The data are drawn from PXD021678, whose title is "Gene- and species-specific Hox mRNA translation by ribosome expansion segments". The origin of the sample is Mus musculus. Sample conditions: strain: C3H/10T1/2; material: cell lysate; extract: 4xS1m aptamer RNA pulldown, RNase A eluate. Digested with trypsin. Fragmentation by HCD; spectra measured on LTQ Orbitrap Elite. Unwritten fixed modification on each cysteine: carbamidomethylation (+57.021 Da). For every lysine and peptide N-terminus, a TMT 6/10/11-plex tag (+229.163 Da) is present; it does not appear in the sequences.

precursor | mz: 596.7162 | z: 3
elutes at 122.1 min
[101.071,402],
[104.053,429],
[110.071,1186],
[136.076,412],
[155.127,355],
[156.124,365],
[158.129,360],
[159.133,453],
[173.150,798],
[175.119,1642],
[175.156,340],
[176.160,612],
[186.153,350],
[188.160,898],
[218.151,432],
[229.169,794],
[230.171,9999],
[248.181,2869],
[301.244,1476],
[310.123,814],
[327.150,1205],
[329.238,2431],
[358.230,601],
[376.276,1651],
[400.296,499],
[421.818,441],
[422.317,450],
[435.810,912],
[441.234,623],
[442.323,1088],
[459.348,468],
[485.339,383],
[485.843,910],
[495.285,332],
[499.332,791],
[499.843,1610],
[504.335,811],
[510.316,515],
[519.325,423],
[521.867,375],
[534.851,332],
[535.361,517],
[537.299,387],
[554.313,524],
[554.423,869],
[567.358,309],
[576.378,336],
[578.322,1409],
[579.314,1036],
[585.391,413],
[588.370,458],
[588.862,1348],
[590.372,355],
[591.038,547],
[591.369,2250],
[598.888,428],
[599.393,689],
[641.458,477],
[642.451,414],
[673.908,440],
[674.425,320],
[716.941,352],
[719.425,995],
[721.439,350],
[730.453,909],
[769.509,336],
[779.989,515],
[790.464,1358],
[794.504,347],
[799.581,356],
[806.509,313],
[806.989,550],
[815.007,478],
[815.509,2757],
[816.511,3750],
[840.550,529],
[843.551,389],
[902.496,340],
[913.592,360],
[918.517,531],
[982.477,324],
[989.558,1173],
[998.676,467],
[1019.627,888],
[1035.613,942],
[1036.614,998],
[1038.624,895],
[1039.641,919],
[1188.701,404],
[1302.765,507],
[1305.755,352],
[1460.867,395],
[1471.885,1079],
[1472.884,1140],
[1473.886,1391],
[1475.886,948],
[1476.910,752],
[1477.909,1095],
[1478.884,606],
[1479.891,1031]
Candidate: VLKAQAQSQK
Probability correct: 99%
Alternatives: none close
Modified residues: only the fixed ones
Chemical formula: C71[13C]12H145N18[15N]3O21
Matched intensity: 36%
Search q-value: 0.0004
Source protein: Large ribosomal subunit protein eL34 (Rpl34, Q9D1R9)
Protein positions: 106-115
Observed mass: 1787.127 Da
Residues whose order the peaks leave open: none
Matched peaks:
- imm. Q, 101.071
- whole tag, 230.171
- a1, 301.244
- b1, 329.238
- y1, 376.276
- b3++, 400.296
- b4++, 435.810
- b2, 442.323
- y7++, 495.285
- b5++, 499.843
- y2, 504.335
- b6++, 535.361
- prec-NH3+++, 591.038
- y3, 591.369
- b7++, 599.393
- y8++, 673.908
- y4, 719.425
- y9++, 730.453
- y5, 790.464
- b3, 799.581
- y6, 918.517
- y7, 989.558
- b5, 998.676